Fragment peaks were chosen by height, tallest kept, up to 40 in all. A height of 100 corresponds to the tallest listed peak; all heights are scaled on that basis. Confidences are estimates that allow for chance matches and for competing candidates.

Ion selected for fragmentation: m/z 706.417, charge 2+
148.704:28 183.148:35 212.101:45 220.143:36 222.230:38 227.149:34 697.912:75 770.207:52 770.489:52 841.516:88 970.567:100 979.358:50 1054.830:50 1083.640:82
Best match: QTVLEALQQLIR
Probability: 90%
Next best: -
Elemental formula: C62H110N18O19
Calculated monoisotopic mass: 1410.8195 Da
Bonds covered: 4 of 11
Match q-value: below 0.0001
Taxon: Homo sapiens
Fragment ions:
770.489  y6
841.516  y7 +A
970.567  y8 +E
1083.640  y9 +L
212.101  b2-H2O
697.912  precursor-NH3(2+)

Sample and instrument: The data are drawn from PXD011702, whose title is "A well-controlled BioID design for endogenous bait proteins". This sample is of Homo sapiens origin. The sample: strain: HCT116; material: cells; treatment: doxorubicin and biotin; dose: doxorubicin 1 µM; biotin 50 µM; time: 24 h; medium: McCoy's 5A with dialyzed FBS; extract: streptavidin enrichment of biotinylated proteins. The peptides come from proteins digested with trypsin. The peptides were measured on Q Exactive. Fragment m/z values are singly charged equivalents where a charge could be assigned, and as recorded otherwise.